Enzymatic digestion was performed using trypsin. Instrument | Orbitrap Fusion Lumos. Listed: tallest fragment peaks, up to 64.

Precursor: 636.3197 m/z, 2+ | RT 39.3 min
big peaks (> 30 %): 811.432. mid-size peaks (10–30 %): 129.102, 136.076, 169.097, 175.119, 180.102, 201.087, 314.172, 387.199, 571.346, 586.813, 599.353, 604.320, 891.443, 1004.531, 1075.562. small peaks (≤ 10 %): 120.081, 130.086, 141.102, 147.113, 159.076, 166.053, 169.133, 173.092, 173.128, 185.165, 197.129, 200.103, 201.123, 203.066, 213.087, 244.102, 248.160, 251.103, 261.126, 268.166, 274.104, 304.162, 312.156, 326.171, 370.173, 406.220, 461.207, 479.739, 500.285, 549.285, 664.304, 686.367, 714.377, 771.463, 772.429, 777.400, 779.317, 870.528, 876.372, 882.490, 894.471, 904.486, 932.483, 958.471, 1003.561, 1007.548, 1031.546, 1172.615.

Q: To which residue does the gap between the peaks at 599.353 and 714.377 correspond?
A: Measured gap 115.024 versus residue mass 115.027: a match to aspartate (D).

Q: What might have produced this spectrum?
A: AELM[+15.9949]PDVLPDR - secure, 99%

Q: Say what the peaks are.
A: 811.432 [y(7)]; 314.172 [b(3)]; 201.087 [b(2)]; 599.353 [y(5)]; 175.119 [y(1)]; 387.199 [y(3)]; 604.320 [p-CH4SO++]; 894.471 [y(8)-CH4SO]; 500.285 [y(4)]; 958.471 [y(8)]; 261.126 [int(LM[+15.9949])]; 173.092 [a(2)]; 213.087 [int(PD)]; 370.173 [y(3)-NH3]; 714.377 [y(6)]; 312.156 [int(PDV)]; 406.220 [y(7)++]; 326.171 [int(LPD)]; 461.207 [b(4)]; 1007.548 [y(9)-CH4SO]; 479.739 [y(8)++]

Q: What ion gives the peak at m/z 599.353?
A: Peak at m/z 599.353, assigned y(5): the last 5 residues (VLPDR), charge 1+.